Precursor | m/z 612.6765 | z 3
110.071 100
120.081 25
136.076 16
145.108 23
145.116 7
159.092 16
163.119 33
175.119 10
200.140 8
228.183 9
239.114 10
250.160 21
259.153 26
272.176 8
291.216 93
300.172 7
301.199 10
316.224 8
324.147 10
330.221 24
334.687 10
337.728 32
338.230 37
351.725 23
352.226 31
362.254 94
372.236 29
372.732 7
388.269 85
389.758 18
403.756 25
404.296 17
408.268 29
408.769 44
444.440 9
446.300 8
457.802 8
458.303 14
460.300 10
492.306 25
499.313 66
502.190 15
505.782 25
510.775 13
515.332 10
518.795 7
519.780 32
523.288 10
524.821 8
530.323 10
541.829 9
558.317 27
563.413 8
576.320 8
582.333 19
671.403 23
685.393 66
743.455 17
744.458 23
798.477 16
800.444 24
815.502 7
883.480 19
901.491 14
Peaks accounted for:
immonium H: 110.071
immonium W: 159.092
int(TH): 239.114
y3++: 250.160
b1+: 259.153
int(IW-CO): 272.176
y1+: 291.216
int(IW): 300.172
int(WH): 324.147
y4-NH3++: 334.687
y2+: 362.254
b2+: 372.236
y3+: 499.313
b7-H2O++: 510.775
y7++: 518.795
b7++: 519.780
a3+: 530.323
b3+: 558.317
b8++: 576.320
b4+: 671.403
y4+: 685.393
y5+: 798.477
b5+: 800.444
b6-H2O+: 883.480
b6+: 901.491
Peptide matches: {"(+144.10)-NIWLETHIWHAK(+144.10)": 0.99}
PTMs: an iTRAQ 4-plex tag on the N-terminus and an iTRAQ 4-plex tag on K12; Chemical formula: C82[13C]6H130N22[15N]2O19; Theoretical neutral mass: 1835.0086 Da; Error: -0.5 ppm; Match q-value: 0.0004; Protein's organism: Homo sapiens; Neutral mass: 1835.008 Da; Order not fixed by the main ion series: none

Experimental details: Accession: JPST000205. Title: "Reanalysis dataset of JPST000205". The origin of the sample is Homo sapiens. Sample conditions: strain: HCT116; material: cells; health: colorectal cancer; itraq mix: metastatic clone (116, 117) vs non-metastatic parent clone (114, 115). The digestion used trypsin. Acquired on LTQ Orbitrap Velos.